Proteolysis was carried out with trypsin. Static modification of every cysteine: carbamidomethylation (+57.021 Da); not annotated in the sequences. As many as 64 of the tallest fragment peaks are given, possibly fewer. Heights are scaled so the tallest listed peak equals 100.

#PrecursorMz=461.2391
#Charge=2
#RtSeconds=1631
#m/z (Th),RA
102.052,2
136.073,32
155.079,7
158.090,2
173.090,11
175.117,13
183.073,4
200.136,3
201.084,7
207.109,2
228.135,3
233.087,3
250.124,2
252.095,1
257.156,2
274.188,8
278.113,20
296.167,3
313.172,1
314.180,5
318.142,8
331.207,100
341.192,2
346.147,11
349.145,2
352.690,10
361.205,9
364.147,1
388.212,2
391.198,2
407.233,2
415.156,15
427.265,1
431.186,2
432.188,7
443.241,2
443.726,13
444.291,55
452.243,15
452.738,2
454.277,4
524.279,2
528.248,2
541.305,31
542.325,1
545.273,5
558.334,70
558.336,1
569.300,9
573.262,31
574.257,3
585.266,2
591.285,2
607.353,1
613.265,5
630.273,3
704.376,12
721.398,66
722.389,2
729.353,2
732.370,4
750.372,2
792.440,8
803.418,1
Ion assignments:
102.052: a1
136.073: imm Y
158.090: y1-NH3
173.090: a2
175.117: y1
183.073: b2-H2O
200.136: internal NL-CO
201.084: b2
228.135: internal NL
257.156: y2-NH3
274.188: y2
278.113: internal YN
314.180: y3-NH3
331.207: y3
346.147: b3-H2O
349.145: internal AYN
352.690: y6-NH3^2
361.205: y6^2
364.147: b3
388.212: y7-NH3^2
391.198: internal YNL
427.265: y4-NH3
444.291: y4
452.243: prec-H2O^2
452.738: prec-NH3^2
541.305: y5-NH3
558.336: y5
573.262: b5-H2O
574.257: b5-NH3
591.285: b5
630.273: b6-H2O
704.376: y6-NH3
721.398: y6
722.389: y6+i
729.353: b7-H2O
792.440: y7
Sequence: EAYNLGVR
How sure: near certain
Formula: C40H64N12O13; Theoretical neutral mass: 920.4716 Da; Intensity explained: 73%; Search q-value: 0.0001; Precursor neutral mass: 920.464 Da; Residues the ladder does not order: none